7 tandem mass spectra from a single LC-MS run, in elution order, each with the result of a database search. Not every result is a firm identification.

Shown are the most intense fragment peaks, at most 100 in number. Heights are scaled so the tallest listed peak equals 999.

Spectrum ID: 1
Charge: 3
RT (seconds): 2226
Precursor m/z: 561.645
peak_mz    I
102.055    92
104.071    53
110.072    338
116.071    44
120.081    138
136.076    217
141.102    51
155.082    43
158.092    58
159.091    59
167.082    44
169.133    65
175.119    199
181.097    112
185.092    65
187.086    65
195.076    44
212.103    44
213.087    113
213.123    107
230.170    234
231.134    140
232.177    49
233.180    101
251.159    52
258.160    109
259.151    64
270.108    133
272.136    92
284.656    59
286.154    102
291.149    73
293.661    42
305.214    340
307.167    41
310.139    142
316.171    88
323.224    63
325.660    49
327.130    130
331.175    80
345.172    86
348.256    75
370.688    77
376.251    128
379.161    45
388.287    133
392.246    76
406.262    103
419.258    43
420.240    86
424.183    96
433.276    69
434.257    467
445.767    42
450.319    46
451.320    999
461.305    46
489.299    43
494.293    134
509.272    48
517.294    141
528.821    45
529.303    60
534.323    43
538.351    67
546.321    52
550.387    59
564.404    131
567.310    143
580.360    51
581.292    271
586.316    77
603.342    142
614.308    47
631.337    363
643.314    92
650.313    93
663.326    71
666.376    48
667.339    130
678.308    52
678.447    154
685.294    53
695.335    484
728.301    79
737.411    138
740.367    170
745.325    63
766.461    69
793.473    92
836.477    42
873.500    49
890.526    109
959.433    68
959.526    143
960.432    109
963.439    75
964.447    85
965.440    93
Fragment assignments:
- y1, 451.320
- b3, 695.335
- b1, 434.257
- b3-CH4SO, 631.337
- cleaved tag, 305.214
- b2, 581.292
- y3, 678.447
- PPD internal, 310.139
- b2-CH4SO, 517.294
- y6 2+, 494.293
- y2, 564.404
- PDN internal, 327.130
- a3, 667.339
- y5, 890.526
- a1, 406.262
- NPPD internal, 424.183
- y4, 793.473
- imm(E), 102.055
- b3-NH3, 678.308
- y5-NH3, 873.500
- y5 2+, 445.767
Top hit: [+304.2071]-EM[+15.9949]NPPDNIK[+304.2071] at M+1
Estimated probability: 90%
Cleavages seen: 8 of 8
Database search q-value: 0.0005
Source protein: Interleukin-18 (IL18, Q14116)

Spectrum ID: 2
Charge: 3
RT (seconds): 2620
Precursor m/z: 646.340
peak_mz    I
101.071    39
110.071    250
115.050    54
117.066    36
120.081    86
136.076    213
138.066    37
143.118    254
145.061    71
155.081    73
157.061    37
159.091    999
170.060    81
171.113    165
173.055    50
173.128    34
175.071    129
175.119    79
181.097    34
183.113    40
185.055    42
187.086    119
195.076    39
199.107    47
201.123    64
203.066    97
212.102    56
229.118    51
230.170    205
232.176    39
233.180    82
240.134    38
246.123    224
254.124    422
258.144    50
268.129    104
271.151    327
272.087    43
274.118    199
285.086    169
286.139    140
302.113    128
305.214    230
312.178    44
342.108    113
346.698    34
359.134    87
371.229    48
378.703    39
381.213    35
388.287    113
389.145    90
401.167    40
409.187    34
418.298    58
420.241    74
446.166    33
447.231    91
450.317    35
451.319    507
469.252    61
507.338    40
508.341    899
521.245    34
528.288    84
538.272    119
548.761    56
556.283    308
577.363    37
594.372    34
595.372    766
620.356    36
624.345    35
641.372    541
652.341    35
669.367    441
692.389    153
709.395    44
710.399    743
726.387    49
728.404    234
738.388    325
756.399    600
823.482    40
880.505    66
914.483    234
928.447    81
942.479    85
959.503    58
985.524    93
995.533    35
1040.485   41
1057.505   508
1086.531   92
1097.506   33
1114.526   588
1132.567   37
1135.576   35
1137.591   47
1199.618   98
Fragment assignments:
- imm(W), 159.091
- y2, 508.341
- y3, 595.372
- y4, 710.399
- b7, 756.399
- b10, 1114.526
- a6, 641.372
- b9, 1057.505
- y1, 451.319
- b6, 669.367
- b2-NH3, 254.124
- b2, 271.151
- b7-H2O, 738.388
- b5, 556.283
- GL-CO internal, 143.118
- a7, 728.404
- a8, 914.483
- cleaved tag, 305.214
- SW-CO internal, 246.123
- SW internal, 274.118
- GL internal, 171.113
- y4-H2O, 692.389
- PTS internal, 286.139
- DS-CO internal, 175.071
- WD internal, 302.113
- b5-H2O, 538.272
- PTS-H2O internal, 268.129
- DS internal, 203.066
- a10, 1086.531
- SWD internal, 389.145
- WDG internal, 359.134
- b8, 942.479
- a5, 528.288
- SG internal, 145.061
- y6, 880.505
- SI internal, 201.123
- b4, 469.252
- b10-H2O 2+, 548.761
- LD internal, 229.118
- DG internal, 173.055
- PT internal, 199.107
- DS-H2O internal, 185.055
- b9-NH3, 1040.485
- DGLD internal, 401.167
- SI-H2O internal, 183.113
- y5, 823.482
- b7 2+, 378.703
- y3-H2O, 577.363
- SG-CO internal, 117.066
- b6-NH3, 652.341
- y7, 995.533
- PT-H2O internal, 181.097
- y4-H2O 2+, 346.698
- SI-CO internal, 173.128
- b10-NH3, 1097.506
- SWDG internal, 446.166
Top hit: NRPTSISWDGLDSGK[+304.2071]
Estimated probability: 99%
Cleavages seen: 12 of 14
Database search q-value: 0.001
Source protein: Phosphatidylethanolamine-binding protein 1 (PEBP1, P30086)

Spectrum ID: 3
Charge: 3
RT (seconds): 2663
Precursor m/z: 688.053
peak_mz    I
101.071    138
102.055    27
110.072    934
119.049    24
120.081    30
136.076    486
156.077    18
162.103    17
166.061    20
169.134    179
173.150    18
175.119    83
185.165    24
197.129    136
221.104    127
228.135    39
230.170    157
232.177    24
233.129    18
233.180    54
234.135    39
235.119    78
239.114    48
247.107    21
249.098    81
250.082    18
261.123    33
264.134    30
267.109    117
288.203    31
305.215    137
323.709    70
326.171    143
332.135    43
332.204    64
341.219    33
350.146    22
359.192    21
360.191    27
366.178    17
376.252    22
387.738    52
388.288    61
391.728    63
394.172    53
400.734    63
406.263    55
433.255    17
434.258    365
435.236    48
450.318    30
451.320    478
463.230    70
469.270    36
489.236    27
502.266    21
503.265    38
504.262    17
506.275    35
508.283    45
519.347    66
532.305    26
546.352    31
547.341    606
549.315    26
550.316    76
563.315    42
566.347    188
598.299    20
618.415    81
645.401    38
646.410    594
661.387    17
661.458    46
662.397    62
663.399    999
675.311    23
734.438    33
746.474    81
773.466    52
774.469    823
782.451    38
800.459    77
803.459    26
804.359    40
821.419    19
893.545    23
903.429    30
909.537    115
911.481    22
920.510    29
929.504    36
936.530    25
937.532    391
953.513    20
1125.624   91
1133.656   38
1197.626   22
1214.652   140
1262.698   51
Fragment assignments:
- y3, 663.399
- imm(H), 110.072
- b4, 774.469
- b2, 547.341
- b3, 646.410
- imm(Y), 136.076
- y1, 451.320
- b5, 937.532
- b1, 434.258
- y2, 566.347
- PV-CO internal, 169.134
- PVE internal, 326.171
- imm(Q), 101.071
- cleaved tag, 305.215
- PV internal, 197.129
- EH internal, 267.109
- a5, 909.537
- y7, 1125.624
- a3, 618.415
- EH-H2O internal, 249.098
- a4, 746.474
- HP internal, 235.119
- y4, 800.459
- PVEH internal, 463.230
- a2, 519.347
- y3 2+, 332.204
- y4-H2O 2+, 391.728
- y4 2+, 400.734
- a1, 406.263
- b8, 1262.698
- EH-CO internal, 239.114
- y7 2+, 563.315
- VQ internal, 228.135
- b7, 1133.656
- y4-H2O, 782.451
- y5, 929.504
- y6-NH3 2+, 506.275
- YP internal, 261.123
- LVQ internal, 341.219
- b5-NH3, 920.510
- YPVE internal, 489.236
- YPV internal, 360.191
- imm(E), 102.055
- PVEHPD internal, 675.311
- HPD internal, 350.146
- YP-CO internal, 233.129
- VEH internal, 366.178
Top hit: [+304.2071]-ELVQYPVEHPDK[+304.2071]
Estimated probability: 99%
Cleavages seen: 10 of 11
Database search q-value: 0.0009
Source protein: Transitional endoplasmic reticulum ATPase (VCP, P55072)
Termini: one end was not made by the enzyme

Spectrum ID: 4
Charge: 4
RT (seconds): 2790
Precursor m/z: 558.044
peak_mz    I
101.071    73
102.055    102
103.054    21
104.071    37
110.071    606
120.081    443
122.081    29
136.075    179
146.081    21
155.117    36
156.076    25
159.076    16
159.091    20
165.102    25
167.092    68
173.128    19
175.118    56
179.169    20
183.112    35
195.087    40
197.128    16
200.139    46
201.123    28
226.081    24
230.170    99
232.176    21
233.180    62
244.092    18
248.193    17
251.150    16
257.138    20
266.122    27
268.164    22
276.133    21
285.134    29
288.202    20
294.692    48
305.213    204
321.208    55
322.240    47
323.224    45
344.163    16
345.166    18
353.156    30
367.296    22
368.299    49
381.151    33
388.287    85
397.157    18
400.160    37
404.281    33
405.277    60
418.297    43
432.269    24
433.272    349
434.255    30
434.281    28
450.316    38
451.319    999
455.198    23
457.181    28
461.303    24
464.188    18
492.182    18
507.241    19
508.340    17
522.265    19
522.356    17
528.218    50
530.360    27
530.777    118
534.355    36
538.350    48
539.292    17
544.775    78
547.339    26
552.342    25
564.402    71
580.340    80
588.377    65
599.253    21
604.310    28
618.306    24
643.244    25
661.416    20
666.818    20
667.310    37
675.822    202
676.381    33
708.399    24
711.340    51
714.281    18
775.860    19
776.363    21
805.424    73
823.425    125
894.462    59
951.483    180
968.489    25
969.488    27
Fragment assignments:
- y1, 451.319
- imm(H), 110.071
- imm(F), 120.081
- b1, 433.272
- cleaved tag, 305.213
- b9 2+, 675.822
- b6, 951.483
- b4, 823.425
- imm(E), 102.055
- b2, 580.340
- b7 2+, 544.775
- imm(Q), 101.071
- y2, 564.402
- GH-CO internal, 167.092
- a1, 405.277
- b5, 894.462
- b10 2+, 711.340
- GH internal, 195.087
- HFD internal, 400.160
- b9-NH3 2+, 667.310
- DAGH internal, 381.151
- HF internal, 285.134
- GHFD internal, 457.181
- AGH internal, 266.122
- a2, 552.342
- b3, 708.399
- b8 2+, 618.306
- FQ internal, 276.133
- b11 2+ M+1, 776.363
- y3-NH3, 661.416
- HF-CO internal, 257.138
- b9-H2O 2+, 666.818
- b11 2+, 775.860
- QD internal, 244.092
Top hit: [+304.2071]-QFQDAGHFDAENIK[+304.2071] at M+1
Estimated probability: 98%
Cleavages seen: 13 of 13
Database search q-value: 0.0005
Source protein: Spectrin alpha chain, non-erythrocytic 1 (SPTAN1, Q13813)

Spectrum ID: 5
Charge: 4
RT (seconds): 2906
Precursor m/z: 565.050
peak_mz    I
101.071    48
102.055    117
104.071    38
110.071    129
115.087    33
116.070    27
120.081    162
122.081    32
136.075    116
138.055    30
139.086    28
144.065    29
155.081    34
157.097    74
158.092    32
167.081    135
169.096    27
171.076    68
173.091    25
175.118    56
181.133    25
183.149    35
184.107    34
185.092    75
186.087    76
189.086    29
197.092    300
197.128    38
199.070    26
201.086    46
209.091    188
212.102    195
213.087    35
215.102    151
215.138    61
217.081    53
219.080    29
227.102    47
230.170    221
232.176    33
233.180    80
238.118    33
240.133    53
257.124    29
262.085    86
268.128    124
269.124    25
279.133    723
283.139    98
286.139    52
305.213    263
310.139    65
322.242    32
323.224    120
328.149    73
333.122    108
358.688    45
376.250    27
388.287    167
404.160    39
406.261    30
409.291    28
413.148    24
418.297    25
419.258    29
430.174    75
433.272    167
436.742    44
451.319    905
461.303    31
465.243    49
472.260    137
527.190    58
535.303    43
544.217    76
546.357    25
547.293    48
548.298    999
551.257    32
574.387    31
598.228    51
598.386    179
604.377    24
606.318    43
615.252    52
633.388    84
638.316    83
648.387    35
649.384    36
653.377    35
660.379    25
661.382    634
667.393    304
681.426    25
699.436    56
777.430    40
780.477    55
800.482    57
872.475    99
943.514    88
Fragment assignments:
- b2, 548.298
- y1, 451.319
- b3, 661.382
- y3, 667.393
- cleaved tag, 305.213
- b1, 433.272
- imm(E), 102.055
- NAM[+15.9949] internal, 333.122
- b5, 872.475
- PNA internal, 283.139
- b6, 943.514
- a3, 633.388
- PNAM[+15.9949]N internal, 544.217
- PNAM[+15.9949] internal, 430.174
- y4, 780.477
- PNAM[+15.9949]NA internal, 615.252
- imm(Q), 101.071
- AM[+15.9949]NA internal, 404.160
- y3-H2O, 649.384
- NAA internal, 257.124
Top hit: [+304.2071]-QDLPNAM[+15.9949]NAAEITDK[+304.2071] at M+2
Estimated probability: 55%
Other contenders: [+304.2071]-QDLPNAM[+15.9949]N[+0.9840]AAEITDK[+304.2071] at M+1 - 35%
The 1 Da shift has two readings: isotope or deamidation.

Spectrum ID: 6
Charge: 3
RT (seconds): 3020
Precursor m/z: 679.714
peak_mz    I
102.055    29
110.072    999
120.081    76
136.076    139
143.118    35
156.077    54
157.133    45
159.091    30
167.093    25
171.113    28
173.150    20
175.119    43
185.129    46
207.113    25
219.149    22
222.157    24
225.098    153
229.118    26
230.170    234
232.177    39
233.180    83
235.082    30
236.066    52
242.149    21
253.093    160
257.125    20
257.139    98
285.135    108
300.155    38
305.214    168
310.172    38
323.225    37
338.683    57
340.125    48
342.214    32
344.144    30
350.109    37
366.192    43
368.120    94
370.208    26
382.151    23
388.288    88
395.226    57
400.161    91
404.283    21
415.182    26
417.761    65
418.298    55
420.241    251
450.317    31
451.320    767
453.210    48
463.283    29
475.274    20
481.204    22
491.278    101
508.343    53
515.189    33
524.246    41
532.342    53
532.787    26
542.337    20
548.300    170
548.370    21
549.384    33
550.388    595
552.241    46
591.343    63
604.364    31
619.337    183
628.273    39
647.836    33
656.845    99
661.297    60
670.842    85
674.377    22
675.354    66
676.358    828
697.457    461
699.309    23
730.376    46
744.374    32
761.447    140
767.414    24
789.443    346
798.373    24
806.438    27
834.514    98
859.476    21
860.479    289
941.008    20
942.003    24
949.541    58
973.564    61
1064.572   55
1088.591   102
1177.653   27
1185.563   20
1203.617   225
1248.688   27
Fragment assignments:
- b3, 676.358
- y1, 451.320
- b4, 789.443
- b5, 860.479
- b1, 420.241
- b2, 548.300
- cleaved tag, 305.214
- a4, 761.447
- imm(E), 102.055
- y7, 1177.653
- y8, 1248.688
- QQI internal, 370.208
Top hit: [+304.2071]-N[+0.9840]QQIARPSQEEK[+304.2071]
Estimated probability: 98%
Cleavages seen: 6 of 11
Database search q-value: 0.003
Source protein: Nuclear receptor corepressor 1 (NCOR1, O75376)

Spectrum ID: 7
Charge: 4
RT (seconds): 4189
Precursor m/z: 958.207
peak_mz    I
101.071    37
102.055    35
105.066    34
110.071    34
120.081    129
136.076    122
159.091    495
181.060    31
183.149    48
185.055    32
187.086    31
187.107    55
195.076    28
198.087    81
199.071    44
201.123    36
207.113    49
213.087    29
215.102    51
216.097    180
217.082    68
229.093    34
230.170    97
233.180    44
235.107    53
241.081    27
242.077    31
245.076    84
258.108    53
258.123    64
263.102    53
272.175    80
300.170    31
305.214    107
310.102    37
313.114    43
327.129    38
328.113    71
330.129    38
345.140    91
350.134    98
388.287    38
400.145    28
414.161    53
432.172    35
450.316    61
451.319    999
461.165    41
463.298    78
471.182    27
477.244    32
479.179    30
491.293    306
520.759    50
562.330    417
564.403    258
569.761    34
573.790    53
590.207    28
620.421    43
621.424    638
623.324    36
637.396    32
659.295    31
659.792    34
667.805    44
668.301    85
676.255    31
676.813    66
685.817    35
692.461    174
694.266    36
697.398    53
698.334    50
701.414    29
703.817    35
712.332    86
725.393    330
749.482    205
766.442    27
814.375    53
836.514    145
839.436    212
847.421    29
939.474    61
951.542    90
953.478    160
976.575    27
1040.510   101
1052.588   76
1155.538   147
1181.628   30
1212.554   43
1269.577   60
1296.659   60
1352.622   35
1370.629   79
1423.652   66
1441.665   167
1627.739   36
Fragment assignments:
- y1, 451.319
- y3, 621.424
- imm(W), 159.091
- b2, 562.330
- b3, 725.393
- b1, 491.293
- y2, 564.403
- b4, 839.436
- y5, 749.482
- SQ internal, 216.097
- y4, 692.461
- b11, 1441.665
- b5, 953.478
- b7, 1155.538
- y6, 836.514
- imm(F), 120.081
- imm(Y), 136.076
- cleaved tag, 305.214
- b6, 1040.510
- SFD internal, 350.134
- SQE internal, 345.140
- y7, 951.542
- DE internal, 245.076
- SQ-H2O internal, 198.087
- WI-CO internal, 272.175
- b10, 1370.629
- a1, 463.298
- y8, 1052.588
- ES internal, 217.082
- b11-H2O, 1423.652
- AW internal, 258.123
- y10, 1296.659
- b9, 1269.577
- DV-CO internal, 187.107
- QE internal, 258.108
- FD internal, 263.102
- a3, 697.398
- AY internal, 235.107
- DV internal, 215.102
- AY-CO internal, 207.113
- ES-H2O internal, 199.071
- b8, 1212.554
- SQE-H2O internal, 327.129
- DVD internal, 330.129
- imm(Q), 101.071
- IS internal, 201.123
- b12, 1627.739
- imm(E), 102.055
- SQES internal, 432.172
- b10-H2O, 1352.622
- NN internal, 229.093
- WI internal, 300.170
- ESFD internal, 479.179
- y9, 1181.628
Top hit: [+304.2071]-WAYNNSDGGTAWISQESFDVDETDSGAGLK[+304.2071] at M+1
Estimated probability: 90%
Other contenders: [+304.2071]-WAYNNSDGGTAWISQ[+0.9840]ESFDVDETDSGAGLK[+304.2071] - 10%
The 1 Da shift has two readings: isotope or deamidation.
Cleavages seen: 22 of 29
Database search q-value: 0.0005
Source protein: DNA fragmentation factor subunit alpha (DFFA, O00273)

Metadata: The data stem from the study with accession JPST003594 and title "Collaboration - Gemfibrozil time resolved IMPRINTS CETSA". The biological material was derived from Homo sapiens. Sample details: strain: PC3; fraction: 7. The digesting enzyme was trypsin. MS/MS on Q Exactive, fragmentation by HCD.